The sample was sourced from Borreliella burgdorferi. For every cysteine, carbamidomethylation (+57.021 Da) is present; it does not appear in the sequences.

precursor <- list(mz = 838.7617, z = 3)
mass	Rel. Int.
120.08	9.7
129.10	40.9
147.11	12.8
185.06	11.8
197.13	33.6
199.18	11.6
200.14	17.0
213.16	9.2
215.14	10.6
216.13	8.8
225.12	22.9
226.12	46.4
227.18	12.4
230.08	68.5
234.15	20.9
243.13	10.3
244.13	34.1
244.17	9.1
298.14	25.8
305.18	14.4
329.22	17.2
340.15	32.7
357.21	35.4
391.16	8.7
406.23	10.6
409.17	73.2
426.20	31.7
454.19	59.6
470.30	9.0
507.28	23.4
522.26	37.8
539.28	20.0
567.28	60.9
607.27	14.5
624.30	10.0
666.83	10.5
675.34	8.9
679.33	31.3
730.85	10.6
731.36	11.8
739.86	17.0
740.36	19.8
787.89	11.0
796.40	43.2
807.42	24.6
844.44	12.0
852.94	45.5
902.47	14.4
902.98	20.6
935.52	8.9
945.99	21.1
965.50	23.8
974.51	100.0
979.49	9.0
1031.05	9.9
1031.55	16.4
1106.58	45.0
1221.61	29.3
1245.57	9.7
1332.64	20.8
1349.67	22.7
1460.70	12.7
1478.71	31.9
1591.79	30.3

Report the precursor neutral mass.
Multiplying (m/z − 1.00728) by 3 gives a neutral mass of 2513.263 Da.

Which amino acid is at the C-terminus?
It is lysine (K).

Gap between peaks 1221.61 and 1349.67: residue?
The interval measures 128.06 and matches glutamine (Q), residue mass 128.06.

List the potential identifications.
[-18.0106]-EIDNIGSVILEQDGNKKGDTTASK (99%)

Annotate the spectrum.
147.11  y1
234.15  y2
305.18  y3
406.23  y4
507.28  y5
679.33  y7
807.42  y8
935.52  y9
1106.58  y11
1221.61  y12
1349.67  y13
675.34  y13^2
1478.71  y14
739.86  y14^2
1591.79  y15
796.40  y15^2
852.94  y16^2
902.47  y17^2
945.99  y18^2
974.51  y19^2
1031.05  y20^2
225.12  b2
340.15  b3
454.19  b4
567.28  b5
624.30  b6
129.10  y1-H2O
216.13  y2-H2O
1031.55  y10-H2O
1332.64  y13-NH3
666.83  y13-NH3^2
1460.70  y14-H2O
730.85  y14-H2O^2
787.89  y15-NH3^2
844.44  y16-NH3^2
965.50  y19-H2O^2
607.27  b6-NH3
197.13  a2
426.20  a4
539.28  a5
199.18  int IL-CO
213.16  int VI
215.14  int LE-CO
226.12  int GSV-H2O
227.18  int IL
230.08  int DN
243.13  int LE
244.13  int GSV
357.21  int IGSV
731.36  y14-H2O^2 M+1
740.36  y14^2 M+1
902.98  y17^2 M+1

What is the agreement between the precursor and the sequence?
With a calculated m/z of 838.7609, the error comes to +0.9 ppm.

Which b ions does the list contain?
b2, b3, b4, b5 and b6.

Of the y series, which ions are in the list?
y1, y2, y3, y4, y5, y7, y8, y9, y11, y12, y13, y14, y15, y16, y17, y18, y19 and y20.